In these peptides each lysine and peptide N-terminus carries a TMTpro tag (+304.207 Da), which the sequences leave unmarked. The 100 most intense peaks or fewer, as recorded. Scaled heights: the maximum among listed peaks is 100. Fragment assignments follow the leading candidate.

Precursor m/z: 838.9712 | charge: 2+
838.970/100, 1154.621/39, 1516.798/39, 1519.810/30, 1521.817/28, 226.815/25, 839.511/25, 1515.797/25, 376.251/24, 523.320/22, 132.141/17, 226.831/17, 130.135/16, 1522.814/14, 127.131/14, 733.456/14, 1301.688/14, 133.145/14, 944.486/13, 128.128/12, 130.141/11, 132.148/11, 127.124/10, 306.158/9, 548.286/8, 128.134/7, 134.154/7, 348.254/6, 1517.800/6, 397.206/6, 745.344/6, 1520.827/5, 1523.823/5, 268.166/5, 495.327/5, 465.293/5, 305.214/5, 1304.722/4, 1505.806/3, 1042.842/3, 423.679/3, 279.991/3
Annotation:
| m/z | ion |
|---|---|
| 127.124 | reporter |
| 127.131 | reporter |
| 128.128 | reporter |
| 128.134 | reporter |
| 130.135 | reporter |
| 130.141 | reporter |
| 132.141 | reporter |
| 132.148 | reporter |
| 133.145 | reporter |
| 134.154 | reporter |
| 268.166 | internal-PVA |
| 305.214 | intact tag |
| 306.158 | y2 |
| 348.254 | a1 |
| 376.251 | b1 |
| 397.206 | internal-PVAE |
| 495.327 | a2 |
| 523.320 | b2 |
| 548.286 | y4 |
| 733.456 | b4 |
| 838.970 | precursor^2+ |
| 944.486 | y8 |
| 1154.621 | y10 |
| 1301.688 | y11 |
Best hit: AFPLPVAEIEMR
Estimated confidence: 90%
Theoretical neutral mass: 1675.9292 Da | Explained intensity: 61% | Protein match: Uncharacterized protein (Bd1555, Q6MMR8) | Protein's organism: Bdellovibrio bacteriovorus

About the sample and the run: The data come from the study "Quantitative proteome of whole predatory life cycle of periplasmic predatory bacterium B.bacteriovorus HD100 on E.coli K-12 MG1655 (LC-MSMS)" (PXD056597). The material is from Bdellovibrio bacteriovorus HD100. Sample details: strain: HD100 and K-12 MG1655; material: cell pellet; genotype: wild type; medium: Ca/HEPES buffer. Digestion enzyme: trypsin. Spectrometer: Orbitrap Fusion Lumos.